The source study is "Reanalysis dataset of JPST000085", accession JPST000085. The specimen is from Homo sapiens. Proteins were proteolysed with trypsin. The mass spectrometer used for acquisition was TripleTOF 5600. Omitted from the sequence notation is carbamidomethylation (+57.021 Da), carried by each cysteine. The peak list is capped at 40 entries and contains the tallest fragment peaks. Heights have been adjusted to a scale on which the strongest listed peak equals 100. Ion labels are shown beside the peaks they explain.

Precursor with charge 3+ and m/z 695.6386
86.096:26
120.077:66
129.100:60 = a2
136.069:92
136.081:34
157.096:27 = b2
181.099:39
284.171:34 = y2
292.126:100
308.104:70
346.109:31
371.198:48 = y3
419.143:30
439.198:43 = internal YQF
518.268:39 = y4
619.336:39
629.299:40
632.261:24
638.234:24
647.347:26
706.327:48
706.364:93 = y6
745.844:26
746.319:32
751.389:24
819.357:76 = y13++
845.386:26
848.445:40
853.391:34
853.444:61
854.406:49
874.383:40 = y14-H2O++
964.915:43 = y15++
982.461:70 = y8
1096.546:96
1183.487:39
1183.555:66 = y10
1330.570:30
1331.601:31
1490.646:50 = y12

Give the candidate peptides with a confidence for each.
GVYQFCFSNEFSTFSHK
Chance of being right: 99%

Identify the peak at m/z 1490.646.
The signal at m/z 1490.646 corresponds to y12, namely the last 12 residues (CFSNEFSTFSHK), charge 1+.